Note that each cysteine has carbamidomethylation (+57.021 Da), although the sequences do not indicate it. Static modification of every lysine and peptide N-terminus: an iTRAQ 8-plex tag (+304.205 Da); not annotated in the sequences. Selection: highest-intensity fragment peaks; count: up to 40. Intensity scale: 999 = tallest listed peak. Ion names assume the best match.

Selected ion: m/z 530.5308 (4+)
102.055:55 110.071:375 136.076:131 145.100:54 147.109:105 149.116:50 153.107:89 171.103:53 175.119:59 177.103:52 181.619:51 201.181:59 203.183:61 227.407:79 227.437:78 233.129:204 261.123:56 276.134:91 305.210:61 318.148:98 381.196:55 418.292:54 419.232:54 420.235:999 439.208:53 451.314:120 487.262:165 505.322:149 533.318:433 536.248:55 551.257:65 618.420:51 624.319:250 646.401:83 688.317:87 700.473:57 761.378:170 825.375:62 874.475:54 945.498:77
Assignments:
| m/z | ion |
|---|---|
| 175.12 | y1 |
| 551.26 | y5 |
| 276.13 | y5 2+ |
| 688.32 | y6 |
| 825.38 | y7 |
| 420.24 | b1 |
| 533.32 | b2 |
| 646.40 | b3 |
| 487.26 | y5-CH4SO |
| 624.32 | y6-CH4SO |
| 761.38 | y7-CH4SO |
| 945.50 | y9-CH4SO |
| 505.32 | a2 |
| 618.42 | a3 |
| 233.13 | internal PY-CO |
| 261.12 | internal PY |
| 536.25 | internal PYGFA |
| 110.07 | imm(H) |
| 136.08 | imm(Y) |
| 305.21 | whole tag |
Sequences that fit:
1. DLLPYGFAIHHAGM(ox)TR: fairly high, 90%
Chemical formula: C89[13C]7H147N26[15N]O25S | Theoretical neutral mass: 2118.0987 Da | Precursor error: -2.2 ppm | Backbone bonds with an ion: 7 of 15 | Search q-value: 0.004 | Stretches of unproven order: P4-I9, A12-T15

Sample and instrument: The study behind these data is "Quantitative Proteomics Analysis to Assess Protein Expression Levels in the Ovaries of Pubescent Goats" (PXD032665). The sample is from Capra hircus. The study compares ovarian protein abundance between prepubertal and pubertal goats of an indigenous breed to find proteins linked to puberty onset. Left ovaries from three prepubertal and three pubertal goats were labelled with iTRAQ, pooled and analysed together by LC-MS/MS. Peptides were generated by digestion with trypsin. These spectra were measured on Q Exactive HF.